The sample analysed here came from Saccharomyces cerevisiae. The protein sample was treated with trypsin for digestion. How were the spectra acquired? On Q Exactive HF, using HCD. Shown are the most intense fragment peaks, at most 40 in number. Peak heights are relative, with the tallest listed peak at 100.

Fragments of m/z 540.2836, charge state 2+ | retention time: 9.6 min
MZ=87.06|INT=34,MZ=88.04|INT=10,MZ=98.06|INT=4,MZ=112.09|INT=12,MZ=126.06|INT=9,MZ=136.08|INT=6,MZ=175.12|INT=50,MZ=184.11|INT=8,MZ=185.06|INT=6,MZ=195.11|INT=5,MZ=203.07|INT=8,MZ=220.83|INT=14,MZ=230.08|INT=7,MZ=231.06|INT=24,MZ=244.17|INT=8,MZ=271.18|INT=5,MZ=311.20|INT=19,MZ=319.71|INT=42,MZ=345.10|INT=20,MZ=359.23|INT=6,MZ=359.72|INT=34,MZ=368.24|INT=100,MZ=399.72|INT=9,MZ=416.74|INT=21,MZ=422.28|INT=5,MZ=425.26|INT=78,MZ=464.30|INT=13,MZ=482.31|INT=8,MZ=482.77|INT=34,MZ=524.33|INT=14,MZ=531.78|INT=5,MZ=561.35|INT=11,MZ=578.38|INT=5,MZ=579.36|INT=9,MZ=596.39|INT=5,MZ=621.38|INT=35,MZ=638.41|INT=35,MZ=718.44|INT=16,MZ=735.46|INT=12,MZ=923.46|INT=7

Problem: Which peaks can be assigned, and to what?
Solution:
| m/z | ion |
|---|---|
| 175.12 | y1 |
| 271.18 | y4++ |
| 638.41 | y5 |
| 319.71 | y5++ |
| 735.46 | y6 |
| 368.24 | y6++ |
| 425.26 | y7++ |
| 482.77 | y8++ |
| 231.06 | b2 |
| 345.10 | b3 |
| 524.33 | y4-NH3 |
| 621.38 | y5-NH3 |
| 311.20 | y5-NH3++ |
| 718.44 | y6-NH3 |
| 359.72 | y6-NH3++ |
| 416.74 | y7-NH3++ |
| 88.04 | a1 |
| 203.07 | a2 |
| 195.11 | PP internal |
| 230.08 | DN internal |
| 464.30 | PPIR internal |
| 561.35 | PPPIR internal |
| 87.06 | imm. N |
| 112.09 | imm. R-NH3 |

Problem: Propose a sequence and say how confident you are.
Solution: DDNPPPIRR - 0.99

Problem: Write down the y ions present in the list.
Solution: y1, y4, y5, y6, y7 and y8.

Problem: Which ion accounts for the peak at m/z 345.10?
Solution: The m/z 345.10 peak is b3, meaning the first 3 residues (DDN), charge 1+.